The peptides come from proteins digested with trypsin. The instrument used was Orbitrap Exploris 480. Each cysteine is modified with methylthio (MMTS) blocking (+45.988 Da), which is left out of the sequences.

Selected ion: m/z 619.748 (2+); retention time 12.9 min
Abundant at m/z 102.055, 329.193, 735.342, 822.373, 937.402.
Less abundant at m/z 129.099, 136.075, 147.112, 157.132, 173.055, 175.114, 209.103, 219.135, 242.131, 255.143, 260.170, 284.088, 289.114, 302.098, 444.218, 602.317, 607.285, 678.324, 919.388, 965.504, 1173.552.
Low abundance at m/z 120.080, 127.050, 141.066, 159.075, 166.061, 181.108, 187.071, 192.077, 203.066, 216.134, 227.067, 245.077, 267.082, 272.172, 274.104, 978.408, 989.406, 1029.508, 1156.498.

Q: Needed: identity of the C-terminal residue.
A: That is arginine (R).

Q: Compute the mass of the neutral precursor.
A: M = (m/z − 1.00728) × 2 = 1237.481 Da.

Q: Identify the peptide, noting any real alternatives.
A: {"DGEDSGAYDGPR": "confident, 99%"}

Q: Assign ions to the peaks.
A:
- imm E, 102.055
- imm Y, 136.075
- internal GE-CO, 159.075
- b(2), 173.055
- internal GE, 187.071
- internal DS, 203.066
- internal ED-H2O, 227.067
- internal ED, 245.077
- y(2)-NH3, 255.143
- y(2), 272.172
- a(3), 274.104
- b(3)-H2O, 284.088
- b(3), 302.098
- y(3), 329.193
- y(4), 444.218
- y(5), 607.285
- y(6), 678.324
- y(7), 735.342
- y(8), 822.373
- y(9)-H2O, 919.388
- y(9), 937.402

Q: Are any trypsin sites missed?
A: Missed sites: 0.